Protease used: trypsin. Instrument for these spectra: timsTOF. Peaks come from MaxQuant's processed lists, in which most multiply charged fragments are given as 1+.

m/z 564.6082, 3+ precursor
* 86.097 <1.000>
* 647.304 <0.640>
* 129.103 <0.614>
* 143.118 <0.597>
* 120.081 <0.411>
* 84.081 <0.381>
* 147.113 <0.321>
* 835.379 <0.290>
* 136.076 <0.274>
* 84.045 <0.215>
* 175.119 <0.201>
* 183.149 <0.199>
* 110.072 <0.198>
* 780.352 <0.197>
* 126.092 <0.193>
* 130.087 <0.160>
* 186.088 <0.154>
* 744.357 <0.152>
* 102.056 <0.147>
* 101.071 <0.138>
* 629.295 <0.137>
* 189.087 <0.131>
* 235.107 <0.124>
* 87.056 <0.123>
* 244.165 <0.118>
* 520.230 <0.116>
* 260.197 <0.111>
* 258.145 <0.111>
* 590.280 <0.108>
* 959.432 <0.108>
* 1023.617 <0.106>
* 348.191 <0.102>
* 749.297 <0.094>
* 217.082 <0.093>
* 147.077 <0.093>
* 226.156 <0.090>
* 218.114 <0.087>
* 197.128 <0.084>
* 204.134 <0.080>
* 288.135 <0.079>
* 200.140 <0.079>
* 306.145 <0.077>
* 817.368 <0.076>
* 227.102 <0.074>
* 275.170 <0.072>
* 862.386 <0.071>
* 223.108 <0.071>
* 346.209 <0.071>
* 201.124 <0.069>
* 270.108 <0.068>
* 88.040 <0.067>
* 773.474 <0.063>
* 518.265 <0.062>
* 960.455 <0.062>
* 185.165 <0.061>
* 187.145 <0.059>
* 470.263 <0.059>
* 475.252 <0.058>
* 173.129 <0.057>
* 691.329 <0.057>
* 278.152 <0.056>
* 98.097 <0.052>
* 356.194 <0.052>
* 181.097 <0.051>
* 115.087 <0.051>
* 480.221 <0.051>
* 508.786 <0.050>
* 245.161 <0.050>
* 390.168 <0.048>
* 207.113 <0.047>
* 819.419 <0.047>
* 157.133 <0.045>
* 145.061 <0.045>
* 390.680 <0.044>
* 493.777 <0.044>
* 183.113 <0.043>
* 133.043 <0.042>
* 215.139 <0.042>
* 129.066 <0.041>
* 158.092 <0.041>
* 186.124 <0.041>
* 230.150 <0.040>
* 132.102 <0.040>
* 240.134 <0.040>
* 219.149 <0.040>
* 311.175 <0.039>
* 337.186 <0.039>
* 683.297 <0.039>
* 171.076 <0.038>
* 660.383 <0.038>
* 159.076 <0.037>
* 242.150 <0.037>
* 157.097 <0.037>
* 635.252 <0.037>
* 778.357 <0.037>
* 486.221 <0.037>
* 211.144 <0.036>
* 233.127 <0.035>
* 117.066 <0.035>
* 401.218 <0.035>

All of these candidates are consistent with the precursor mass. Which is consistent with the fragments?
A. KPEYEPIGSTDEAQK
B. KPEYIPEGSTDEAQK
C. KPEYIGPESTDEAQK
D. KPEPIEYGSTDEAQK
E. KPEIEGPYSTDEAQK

A fits best. Matched b and y ions: 12 for A, 10 for B, 9 for C, 9 for D and 8 for E.

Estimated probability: 99%
Interpreted peaks:
84.045 → immonium E-18
84.081 → immonium K-17
86.097 → immonium L/I
88.040 → immonium D
101.071 → immonium Q
102.056 → immonium E
129.103 → y1-18
130.087 → y1-17
136.076 → immonium Y
147.113 → y1
226.156 → b2
258.145 → y2-17
275.170 → y2
337.186 → b3-18
346.209 → y3
390.168 → int PEY
475.252 → y4
518.265 → b4
590.280 → y5
629.295 → b5-18
647.304 → b5
691.329 → y6
744.357 → b6
778.357 → y7
817.368 → y8-18
835.379 → y8